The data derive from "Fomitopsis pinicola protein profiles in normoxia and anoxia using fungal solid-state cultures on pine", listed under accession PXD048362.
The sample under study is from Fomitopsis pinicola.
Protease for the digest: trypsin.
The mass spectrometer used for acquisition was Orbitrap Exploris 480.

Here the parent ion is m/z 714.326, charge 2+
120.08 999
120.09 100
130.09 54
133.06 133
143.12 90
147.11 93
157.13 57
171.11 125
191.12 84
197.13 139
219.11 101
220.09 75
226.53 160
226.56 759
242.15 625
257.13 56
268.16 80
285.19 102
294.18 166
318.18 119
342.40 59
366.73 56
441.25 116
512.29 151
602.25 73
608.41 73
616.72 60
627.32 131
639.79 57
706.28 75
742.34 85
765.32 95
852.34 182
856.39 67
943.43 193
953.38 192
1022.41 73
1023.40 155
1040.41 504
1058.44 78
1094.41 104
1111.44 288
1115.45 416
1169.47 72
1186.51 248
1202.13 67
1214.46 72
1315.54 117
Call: AGLAGDSNDDAFFK, 99%
PTMs: none
Theoretical neutral mass: 1426.6365 Da
Intensity explained: 49%
Bond coverage: 11 of 13
Precursor neutral mass: 1426.637 Da
Stretches of unproven order: A1-L3
Marked peaks: 120.08 imm(F), 130.09 y1-NH3, 143.12 internal GL-CO, 147.11 y1, 171.11 internal GL, 191.12 internal AF-CO, 219.11 internal AF, 242.15 b3, 294.18 y2, 441.25 y3, 512.29 y4, 627.32 y5, 742.34 y6, 856.39 y7, 943.43 y8, 1058.44 y9, 1115.45 y10, 1169.47 y11-NH3, 1186.51 y11